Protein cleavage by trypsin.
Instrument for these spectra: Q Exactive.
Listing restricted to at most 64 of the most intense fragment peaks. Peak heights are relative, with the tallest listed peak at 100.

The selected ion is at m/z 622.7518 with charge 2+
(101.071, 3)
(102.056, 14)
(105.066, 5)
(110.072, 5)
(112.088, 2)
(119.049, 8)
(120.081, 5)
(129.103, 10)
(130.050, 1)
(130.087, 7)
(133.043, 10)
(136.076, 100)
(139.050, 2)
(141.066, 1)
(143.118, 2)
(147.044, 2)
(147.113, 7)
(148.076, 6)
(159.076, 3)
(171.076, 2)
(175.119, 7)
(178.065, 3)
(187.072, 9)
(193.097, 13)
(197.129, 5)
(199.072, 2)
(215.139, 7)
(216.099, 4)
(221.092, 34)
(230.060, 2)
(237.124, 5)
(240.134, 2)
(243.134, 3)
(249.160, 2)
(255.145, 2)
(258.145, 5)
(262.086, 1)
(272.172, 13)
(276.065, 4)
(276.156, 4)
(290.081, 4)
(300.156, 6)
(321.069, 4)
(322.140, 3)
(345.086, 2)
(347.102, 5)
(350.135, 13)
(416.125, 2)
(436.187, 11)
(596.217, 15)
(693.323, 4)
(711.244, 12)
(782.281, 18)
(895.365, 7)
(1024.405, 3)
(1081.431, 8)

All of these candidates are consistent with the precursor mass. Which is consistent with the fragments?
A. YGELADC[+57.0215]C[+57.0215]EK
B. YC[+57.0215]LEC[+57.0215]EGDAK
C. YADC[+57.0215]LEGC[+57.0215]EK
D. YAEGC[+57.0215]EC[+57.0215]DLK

Answer A: YGELADC[+57.0215]C[+57.0215]EK. Totals of matched b and y ions: 11 for A, 2 for B, 6 for C and 2 for D.

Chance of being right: 99%
Explained peaks: {"147.113": "y1 +K", "276.156": "y2 +E", "436.187": "y3 +C[+57.0215]", "596.217": "y4 +C[+57.0215]", "711.244": "y5 +D", "782.281": "y6 +A", "895.365": "y7 +L", "1024.405": "y8 +E", "1081.431": "y9 +G", "221.092": "b2 +YG", "350.135": "b3 +E", "129.103": "y1-H2O", "130.087": "y1-NH3", "258.145": "y2-H2O", "193.097": "a2", "322.140": "a3", "159.076": "GE-CO internal", "187.072": "GE internal", "215.139": "EL-CO internal", "243.134": "EL internal", "262.086": "C[+57.0215]E-CO internal", "276.065": "DC[+57.0215] internal", "290.081": "C[+57.0215]E internal", "300.156": "GEL internal", "321.069": "C[+57.0215]C[+57.0215] internal", "347.102": "ADC[+57.0215] internal", "102.056": "immonium E", "133.043": "immonium C(cam)", "136.076": "immonium Y"}